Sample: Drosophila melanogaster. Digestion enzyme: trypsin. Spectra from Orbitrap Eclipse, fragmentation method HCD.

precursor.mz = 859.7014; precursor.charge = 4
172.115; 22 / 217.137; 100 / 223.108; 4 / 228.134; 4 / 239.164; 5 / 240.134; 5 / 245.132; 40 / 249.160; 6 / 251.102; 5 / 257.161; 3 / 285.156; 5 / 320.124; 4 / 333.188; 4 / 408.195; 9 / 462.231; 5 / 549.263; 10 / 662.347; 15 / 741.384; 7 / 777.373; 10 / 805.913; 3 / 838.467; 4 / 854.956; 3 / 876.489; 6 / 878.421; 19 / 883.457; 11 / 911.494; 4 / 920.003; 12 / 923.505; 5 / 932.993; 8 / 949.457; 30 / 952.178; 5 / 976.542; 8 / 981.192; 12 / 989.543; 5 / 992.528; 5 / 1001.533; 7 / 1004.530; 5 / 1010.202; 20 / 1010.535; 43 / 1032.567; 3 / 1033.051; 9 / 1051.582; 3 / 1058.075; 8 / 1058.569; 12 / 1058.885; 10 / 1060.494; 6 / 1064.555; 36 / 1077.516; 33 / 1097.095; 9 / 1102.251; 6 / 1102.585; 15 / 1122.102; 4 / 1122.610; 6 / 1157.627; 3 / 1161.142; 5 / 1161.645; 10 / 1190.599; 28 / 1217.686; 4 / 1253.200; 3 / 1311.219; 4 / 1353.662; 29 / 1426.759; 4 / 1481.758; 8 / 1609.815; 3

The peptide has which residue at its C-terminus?
Arginine [R].

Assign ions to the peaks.
y3+ +ASR (333.188), y4+ +E (462.231), y5+ +S (549.263), y6+ +L (662.347), y7+ +D (777.373), y8+ +T (878.421), y9+ +A (949.457), y10+ +Q (1077.516), y11+ +I (1190.599), y12+ +Y (1353.662), y13+ +K (1481.758), y13++ (741.384), y14+ +Q (1609.815), y16++ +GV (883.457), y17++ +V (932.993), y19++ +SL (1033.051), y20++ +K (1097.095), y21++ +K (1161.142), y22++ +L (1217.686), y23++ +A (1253.200), y26+++ +SFD (952.178), y27+++ +S (981.192), y28+++ +S (1010.202), y29+++ +Y (1064.555), y30+++ +L (1102.251), b2+ +ML (245.132), b3+ +Y (408.195), b29+++ (1058.885), y4-NH3++ (223.108), y10-NH3+ (1060.494), a2+ (217.137), VQ internal (228.134), YS internal (251.102), QK internal (257.161), GVQ internal (285.156), y28+++ iso1 (1010.535), y30+++ iso1 (1102.585), y21++ iso1 (1161.645)

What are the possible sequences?
MLYSSSFDALKKSLVGVQKYIQATDLSEASR
Reliability: 99%
Alternative assignments: -

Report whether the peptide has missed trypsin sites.
3, on the C-terminal side of K11, K12 and K19.

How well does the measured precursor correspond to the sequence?
By calculation the m/z is 859.7012, which means an error of +0.3 ppm.

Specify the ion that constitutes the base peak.
The ion a2+ gives the peak at m/z 217.137; it corresponds to the first 2 residues (ML), charge 1+, minus CO.